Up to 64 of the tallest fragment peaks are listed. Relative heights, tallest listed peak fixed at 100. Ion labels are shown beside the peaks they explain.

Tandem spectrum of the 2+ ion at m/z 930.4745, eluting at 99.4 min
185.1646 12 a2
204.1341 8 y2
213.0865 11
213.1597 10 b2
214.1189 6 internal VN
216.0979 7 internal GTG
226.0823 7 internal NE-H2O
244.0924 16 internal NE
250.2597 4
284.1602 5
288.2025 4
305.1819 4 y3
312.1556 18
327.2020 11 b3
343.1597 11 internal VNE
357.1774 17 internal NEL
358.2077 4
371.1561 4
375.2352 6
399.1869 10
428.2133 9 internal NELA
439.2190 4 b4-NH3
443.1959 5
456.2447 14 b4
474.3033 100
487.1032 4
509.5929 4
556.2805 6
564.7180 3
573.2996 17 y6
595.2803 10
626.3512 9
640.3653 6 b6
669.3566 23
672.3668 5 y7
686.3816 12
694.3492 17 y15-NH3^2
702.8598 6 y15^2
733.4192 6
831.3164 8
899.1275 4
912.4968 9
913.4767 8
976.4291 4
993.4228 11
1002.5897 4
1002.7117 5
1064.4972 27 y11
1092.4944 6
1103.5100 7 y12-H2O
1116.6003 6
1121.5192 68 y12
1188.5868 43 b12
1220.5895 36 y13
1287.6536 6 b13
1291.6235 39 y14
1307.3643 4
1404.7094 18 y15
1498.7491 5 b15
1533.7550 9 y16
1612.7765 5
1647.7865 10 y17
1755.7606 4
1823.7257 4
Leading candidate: IVNELAVGPASDVPNGTGK with a sodium ion in place of a proton (+21.982 Da); the site is not settled (90%)
Taxon: Chlorobaculum tepidum

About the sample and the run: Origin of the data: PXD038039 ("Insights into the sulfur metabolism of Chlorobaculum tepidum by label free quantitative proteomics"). The biological material was derived from Chlorobaculum tepidum TLS. Conditions of this sample: material: whole cell lysate; time: 40 hours post incubation. Digestion of the proteins employed trypsin. Fragmented by HCD.